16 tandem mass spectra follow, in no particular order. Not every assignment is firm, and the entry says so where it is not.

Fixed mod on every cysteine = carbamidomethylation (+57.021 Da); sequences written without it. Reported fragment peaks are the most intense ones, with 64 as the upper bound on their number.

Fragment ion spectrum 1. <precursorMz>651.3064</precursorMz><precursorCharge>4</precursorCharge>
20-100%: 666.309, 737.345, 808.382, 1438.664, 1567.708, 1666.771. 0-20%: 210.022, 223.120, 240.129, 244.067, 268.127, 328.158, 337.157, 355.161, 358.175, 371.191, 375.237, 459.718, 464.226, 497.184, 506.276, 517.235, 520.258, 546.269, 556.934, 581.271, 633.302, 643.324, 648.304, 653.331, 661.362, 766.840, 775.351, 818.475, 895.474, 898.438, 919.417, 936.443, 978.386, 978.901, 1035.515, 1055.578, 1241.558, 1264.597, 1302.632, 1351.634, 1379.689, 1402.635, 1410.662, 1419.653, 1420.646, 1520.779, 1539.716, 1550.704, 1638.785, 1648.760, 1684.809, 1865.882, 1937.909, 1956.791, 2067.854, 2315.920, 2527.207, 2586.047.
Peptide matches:
1. KEFERFPGDTGSSEVQAACMTVR (prob. 90%)
Marked peaks: 1567.708 (b14), 666.309 (y5), 1666.771 (b15), 808.382 (y7), 737.345 (y6), 1438.664 (b13), 1420.646 (b13-H2O), 506.276 (y4), 919.417 (y8-NH3), 936.443 (y8), 1539.716 (a14), 1351.634 (b12), 775.351 (b14-H2O^2), 375.237 (y3), 1865.882 (b17), 1638.785 (a15), 459.718 (y8-H2O^2), 1410.662 (a13), 1648.760 (b15-H2O), 517.235 (b4-NH3), 1035.515 (y9), 648.304 (y5-H2O), 1264.597 (b11)

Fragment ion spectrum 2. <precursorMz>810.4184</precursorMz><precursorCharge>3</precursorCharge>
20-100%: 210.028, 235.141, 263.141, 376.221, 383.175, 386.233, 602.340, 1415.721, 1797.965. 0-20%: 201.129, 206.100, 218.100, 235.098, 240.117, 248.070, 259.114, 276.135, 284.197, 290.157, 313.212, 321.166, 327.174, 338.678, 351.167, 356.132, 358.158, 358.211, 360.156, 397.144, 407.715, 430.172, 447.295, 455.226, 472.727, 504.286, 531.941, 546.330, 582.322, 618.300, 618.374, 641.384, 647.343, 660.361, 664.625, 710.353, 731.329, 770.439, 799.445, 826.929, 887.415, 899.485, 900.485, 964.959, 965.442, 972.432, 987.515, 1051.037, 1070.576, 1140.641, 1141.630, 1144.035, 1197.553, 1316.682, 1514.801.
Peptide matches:
1. AELSGLNTEVVGIEDIEKLEDR (prob. 60%)
Marked peaks: 1415.721 (y12), 1514.801 (y13), 1316.682 (y11), 660.361 (y5)

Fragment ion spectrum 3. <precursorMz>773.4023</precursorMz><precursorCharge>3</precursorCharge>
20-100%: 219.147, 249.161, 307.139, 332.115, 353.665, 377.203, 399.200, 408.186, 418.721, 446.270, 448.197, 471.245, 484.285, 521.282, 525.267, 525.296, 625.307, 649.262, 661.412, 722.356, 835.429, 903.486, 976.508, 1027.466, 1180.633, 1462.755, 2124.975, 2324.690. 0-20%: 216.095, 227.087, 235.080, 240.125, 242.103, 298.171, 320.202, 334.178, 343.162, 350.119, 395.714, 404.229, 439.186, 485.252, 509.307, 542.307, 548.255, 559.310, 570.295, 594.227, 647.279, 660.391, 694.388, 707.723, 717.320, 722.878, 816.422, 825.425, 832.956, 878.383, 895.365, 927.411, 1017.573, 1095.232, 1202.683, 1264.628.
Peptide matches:
1. VFSDFDTTLIYLNETLGTRL (prob. 60%)
Marked peaks: 446.270 (y4), 903.486 (y8), 219.147 (a2), 660.391 (y6), 334.178 (b3), 694.388 (y12-H2O^2)

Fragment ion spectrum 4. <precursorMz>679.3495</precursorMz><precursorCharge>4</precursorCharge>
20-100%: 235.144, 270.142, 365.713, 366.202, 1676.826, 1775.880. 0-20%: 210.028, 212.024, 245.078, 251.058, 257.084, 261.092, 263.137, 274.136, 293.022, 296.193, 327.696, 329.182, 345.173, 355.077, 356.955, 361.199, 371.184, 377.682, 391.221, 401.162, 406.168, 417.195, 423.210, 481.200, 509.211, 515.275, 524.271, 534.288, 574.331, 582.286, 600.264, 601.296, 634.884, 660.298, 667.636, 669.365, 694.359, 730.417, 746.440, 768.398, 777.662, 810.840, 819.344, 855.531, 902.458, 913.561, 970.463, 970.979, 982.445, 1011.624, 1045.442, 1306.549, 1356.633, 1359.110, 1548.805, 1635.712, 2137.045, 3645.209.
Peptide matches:
1. SSLEIELEELSPEKDWVPVVSNSK (prob. 60%)
Marked peaks: 270.142 (b3-H2O), 365.713 (y7^2), 730.417 (y7), 417.195 (b4), 534.288 (y5), 694.359 (y12^2)

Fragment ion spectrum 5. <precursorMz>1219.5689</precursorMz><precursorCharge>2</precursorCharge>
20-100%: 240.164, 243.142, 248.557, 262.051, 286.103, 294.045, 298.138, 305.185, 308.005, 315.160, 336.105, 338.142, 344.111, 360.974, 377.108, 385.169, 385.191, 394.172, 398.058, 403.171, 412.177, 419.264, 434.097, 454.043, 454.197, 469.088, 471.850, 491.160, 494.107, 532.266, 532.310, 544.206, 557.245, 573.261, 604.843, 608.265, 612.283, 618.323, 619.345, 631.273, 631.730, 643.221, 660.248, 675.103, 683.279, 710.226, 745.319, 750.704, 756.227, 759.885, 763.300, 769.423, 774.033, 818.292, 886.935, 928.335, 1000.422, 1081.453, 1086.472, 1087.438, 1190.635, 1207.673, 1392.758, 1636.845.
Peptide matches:
1. NGSPAESCENGQLSLQFSNLGTK (prob. 60%)
Marked peaks: 305.185 (y3), 619.345 (y6), 338.142 (b4-H2O), 1207.673 (y11), 1392.758 (y13), 532.310 (y5), 1190.635 (y11-NH3)

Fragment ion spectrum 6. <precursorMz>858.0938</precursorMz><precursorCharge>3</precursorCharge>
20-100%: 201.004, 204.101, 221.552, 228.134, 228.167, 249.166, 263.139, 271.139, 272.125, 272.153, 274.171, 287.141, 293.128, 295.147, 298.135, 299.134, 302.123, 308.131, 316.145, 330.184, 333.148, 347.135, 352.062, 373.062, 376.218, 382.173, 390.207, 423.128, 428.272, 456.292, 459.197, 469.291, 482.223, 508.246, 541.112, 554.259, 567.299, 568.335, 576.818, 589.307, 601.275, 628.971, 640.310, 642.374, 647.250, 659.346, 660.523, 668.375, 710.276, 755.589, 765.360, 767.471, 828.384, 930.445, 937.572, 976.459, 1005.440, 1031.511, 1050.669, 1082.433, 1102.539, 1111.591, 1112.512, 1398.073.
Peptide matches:
1. KAVQNIILGIYYNSGEVCCAGSR (prob. 90%)
Marked peaks: 767.471 (b7), 710.276 (y6), 937.572 (b9), 390.207 (y4), 469.291 (b9^2), 1050.669 (b10), 1082.433 (y10)

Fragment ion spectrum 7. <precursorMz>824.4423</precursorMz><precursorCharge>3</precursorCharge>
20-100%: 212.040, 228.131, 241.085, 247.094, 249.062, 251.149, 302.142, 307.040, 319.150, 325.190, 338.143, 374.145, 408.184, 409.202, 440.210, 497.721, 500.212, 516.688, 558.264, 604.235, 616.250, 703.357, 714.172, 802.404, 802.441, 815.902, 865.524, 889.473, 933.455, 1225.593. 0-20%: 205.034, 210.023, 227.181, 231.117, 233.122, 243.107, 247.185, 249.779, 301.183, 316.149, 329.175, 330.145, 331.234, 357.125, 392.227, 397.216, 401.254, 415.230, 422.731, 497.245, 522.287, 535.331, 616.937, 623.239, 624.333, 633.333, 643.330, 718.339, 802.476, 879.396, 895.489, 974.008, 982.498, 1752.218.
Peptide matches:
1. LLNSPNLLSSSQNTISVANANSVK (prob. 60%)
Marked peaks: 889.473 (y9), 865.524 (b8), 802.441 (y8), 974.008 (y19^2)

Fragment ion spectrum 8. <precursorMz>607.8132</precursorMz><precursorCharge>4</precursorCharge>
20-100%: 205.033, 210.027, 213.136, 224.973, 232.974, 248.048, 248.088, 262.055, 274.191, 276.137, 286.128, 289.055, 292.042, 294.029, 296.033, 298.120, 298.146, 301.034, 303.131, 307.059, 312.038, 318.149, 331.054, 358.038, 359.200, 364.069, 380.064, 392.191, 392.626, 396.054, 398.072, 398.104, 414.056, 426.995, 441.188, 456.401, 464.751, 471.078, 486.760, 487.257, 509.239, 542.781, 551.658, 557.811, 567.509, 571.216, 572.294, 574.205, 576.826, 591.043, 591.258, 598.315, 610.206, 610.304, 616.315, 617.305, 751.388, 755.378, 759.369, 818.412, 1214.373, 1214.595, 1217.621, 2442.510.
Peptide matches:
1. FQAQRDPLQILQSEIEM[Oxidation]HTK (prob. 60%)
Marked peaks: 1214.595 (y10-NH3), 542.781 (b9^2), 616.315 (y10^2), 276.137 (b2)

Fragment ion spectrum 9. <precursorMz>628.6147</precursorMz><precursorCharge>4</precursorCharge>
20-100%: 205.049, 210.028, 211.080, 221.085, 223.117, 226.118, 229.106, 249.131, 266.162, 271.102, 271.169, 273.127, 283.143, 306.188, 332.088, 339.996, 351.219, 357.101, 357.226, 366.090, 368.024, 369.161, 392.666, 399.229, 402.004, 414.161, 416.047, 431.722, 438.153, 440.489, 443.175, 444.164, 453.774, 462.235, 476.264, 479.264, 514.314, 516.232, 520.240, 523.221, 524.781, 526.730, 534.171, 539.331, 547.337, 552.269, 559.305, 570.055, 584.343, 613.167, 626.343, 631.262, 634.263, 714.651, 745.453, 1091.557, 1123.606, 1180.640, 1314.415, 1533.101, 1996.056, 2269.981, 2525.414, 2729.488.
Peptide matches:
1. GKPNSTVLATTAGALGLLTLDGIISK (prob. 60%)
Marked peaks: 399.229 (b8^2), 1180.640 (b13-H2O), 1123.606 (b12-H2O), 626.343 (b14-H2O^2), 476.264 (b10-H2O^2), 745.453 (y7)

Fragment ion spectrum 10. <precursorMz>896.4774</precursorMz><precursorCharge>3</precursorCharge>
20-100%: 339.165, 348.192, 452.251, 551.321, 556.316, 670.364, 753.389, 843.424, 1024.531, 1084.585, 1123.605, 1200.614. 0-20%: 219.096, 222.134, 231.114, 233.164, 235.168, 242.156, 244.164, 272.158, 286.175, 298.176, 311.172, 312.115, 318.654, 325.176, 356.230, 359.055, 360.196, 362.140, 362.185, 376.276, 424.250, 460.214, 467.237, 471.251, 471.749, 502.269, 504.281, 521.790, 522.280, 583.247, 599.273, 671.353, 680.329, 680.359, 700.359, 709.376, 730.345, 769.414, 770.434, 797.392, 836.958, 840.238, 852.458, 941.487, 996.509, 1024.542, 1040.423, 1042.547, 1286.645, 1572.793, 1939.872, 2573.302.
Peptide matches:
1. KQVETNLQTVFISDPFAVNPVNAR (prob. 90%)
Marked peaks: 1084.585 (y10), 556.316 (y5), 1123.605 (b10-H2O), 670.364 (y6), 348.192 (internal TVF), 360.196 (y3), 941.487 (b8), 356.230 (b3), 311.172 (internal VNP), 471.749 (b8^2 isotope), 700.359 (b6), 471.251 (b8^2), 1024.542 (b9-H2O), 1286.645 (y12), 769.414 (y7), 1042.547 (b9)

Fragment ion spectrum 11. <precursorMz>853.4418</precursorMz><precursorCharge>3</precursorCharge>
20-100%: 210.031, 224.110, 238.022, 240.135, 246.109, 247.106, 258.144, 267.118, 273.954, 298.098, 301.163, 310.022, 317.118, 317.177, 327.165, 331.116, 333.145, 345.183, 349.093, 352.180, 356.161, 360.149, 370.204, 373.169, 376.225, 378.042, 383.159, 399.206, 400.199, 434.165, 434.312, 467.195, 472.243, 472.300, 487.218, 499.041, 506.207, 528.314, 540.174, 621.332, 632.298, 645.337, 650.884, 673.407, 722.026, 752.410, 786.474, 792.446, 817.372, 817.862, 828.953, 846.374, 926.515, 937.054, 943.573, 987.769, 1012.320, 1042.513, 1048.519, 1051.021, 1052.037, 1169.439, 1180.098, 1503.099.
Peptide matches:
1. SLGSIDNTNNEEILDRWLELVK (prob. 60%)
Marked peaks: 345.183 (b4), 258.144 (b3), 240.135 (b3-H2O), 1042.513 (y17-NH3^2), 828.953 (y13^2), 327.165 (b4-H2O), 943.573 (y7), 1051.021 (y17^2)

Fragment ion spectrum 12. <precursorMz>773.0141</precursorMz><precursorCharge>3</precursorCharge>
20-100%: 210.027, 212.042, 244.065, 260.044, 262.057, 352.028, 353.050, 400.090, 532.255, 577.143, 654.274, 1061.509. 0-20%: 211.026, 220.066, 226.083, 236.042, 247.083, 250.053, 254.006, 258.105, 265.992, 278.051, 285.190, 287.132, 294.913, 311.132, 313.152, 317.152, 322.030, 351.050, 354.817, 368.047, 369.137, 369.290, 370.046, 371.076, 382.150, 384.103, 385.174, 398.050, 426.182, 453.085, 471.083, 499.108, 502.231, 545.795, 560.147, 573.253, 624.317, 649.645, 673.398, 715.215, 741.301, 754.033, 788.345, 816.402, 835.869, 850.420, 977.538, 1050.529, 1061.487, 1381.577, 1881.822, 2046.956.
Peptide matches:
1. AYTTTNADSTTEPLMFHCTR (prob. 60%)
Marked peaks: 1061.509 (y8), 1881.822 (b17), 573.253 (y4), 287.132 (y4^2), 426.182 (y6^2)

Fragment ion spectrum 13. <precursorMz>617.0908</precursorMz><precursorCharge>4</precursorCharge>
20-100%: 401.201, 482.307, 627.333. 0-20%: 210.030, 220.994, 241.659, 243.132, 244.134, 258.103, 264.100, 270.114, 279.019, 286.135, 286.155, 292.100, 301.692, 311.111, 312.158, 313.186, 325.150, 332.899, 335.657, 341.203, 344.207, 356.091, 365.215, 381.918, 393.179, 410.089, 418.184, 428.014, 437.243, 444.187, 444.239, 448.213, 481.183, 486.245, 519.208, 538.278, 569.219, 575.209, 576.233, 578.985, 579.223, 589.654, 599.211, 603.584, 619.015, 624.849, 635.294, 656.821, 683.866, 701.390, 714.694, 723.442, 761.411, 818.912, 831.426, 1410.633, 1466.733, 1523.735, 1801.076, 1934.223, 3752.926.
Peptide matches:
1. IEGDVIQLRNDLQEQLPFIPK (prob. 60%)
Marked peaks: 627.333 (b6), 243.132 (b2), 683.866 (b12^2)

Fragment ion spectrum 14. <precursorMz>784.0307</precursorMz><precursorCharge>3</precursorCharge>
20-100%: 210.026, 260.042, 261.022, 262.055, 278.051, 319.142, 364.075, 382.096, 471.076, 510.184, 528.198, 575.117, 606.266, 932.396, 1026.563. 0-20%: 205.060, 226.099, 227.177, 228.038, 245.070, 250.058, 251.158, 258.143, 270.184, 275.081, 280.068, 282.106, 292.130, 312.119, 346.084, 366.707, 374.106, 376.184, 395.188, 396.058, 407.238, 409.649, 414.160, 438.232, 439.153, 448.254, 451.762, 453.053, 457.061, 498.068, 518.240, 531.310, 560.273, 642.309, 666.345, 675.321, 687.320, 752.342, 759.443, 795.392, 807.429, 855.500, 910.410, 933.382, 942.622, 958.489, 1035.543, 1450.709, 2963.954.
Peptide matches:
1. ELLHSLNLDMCNDEEVYQK (prob. 90%)
Marked peaks: 795.392 (y6), 438.232 (y3), 807.429 (b7), 1035.543 (b9), 258.143 (y2-NH3), 666.345 (y5), 910.410 (y7), 451.762 (b8-H2O^2)

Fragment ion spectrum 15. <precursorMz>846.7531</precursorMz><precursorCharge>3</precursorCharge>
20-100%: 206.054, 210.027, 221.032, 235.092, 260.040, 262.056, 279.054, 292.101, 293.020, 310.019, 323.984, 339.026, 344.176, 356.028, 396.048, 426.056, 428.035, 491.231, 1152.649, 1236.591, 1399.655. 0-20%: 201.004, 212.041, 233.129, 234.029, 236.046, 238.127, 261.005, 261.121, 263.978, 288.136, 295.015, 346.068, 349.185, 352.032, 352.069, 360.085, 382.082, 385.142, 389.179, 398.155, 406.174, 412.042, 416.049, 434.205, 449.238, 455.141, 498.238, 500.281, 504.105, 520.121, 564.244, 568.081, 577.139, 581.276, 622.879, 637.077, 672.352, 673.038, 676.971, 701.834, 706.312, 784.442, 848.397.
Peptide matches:
1. LDRDGYFNYQNPASLLGNPDLR (prob. 60%)
Marked peaks: 491.231 (b8^2), 1152.649 (y11), 564.244 (b9-NH3^2), 500.281 (y4), 784.442 (y7), 434.205 (b7^2)

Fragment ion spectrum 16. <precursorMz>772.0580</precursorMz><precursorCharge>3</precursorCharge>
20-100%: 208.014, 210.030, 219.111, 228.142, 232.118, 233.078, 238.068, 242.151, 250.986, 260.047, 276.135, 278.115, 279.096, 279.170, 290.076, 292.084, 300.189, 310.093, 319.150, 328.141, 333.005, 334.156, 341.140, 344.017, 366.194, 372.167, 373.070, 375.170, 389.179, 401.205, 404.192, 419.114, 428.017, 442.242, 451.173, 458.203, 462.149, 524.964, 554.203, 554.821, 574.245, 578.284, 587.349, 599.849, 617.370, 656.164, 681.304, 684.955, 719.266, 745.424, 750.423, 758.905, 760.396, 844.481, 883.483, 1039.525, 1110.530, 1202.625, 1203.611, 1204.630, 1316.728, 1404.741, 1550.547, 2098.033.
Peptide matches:
1. AYHFLM[Oxidation]LFDSSAAVQSEILR (prob. 90%)
Marked peaks: 745.424 (y6), 372.167 (b3), 844.481 (y7), 1404.741 (y13-H2O), 617.370 (y5), 1039.525 (b8)

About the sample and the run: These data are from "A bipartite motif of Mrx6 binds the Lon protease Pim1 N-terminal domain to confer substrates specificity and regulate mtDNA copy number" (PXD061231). The sample was sourced from Saccharomyces cerevisiae. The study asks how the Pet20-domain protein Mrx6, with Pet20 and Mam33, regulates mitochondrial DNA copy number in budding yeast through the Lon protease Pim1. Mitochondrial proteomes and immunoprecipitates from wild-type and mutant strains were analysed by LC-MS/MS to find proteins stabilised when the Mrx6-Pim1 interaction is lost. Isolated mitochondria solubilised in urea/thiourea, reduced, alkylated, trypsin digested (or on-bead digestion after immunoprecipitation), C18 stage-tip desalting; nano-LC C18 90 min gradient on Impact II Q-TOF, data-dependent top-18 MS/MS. Enzyme: trypsin. Measured on impact II. Multiply charged fragments may be listed at their singly charged m/z, since the data were charge-deconvoluted.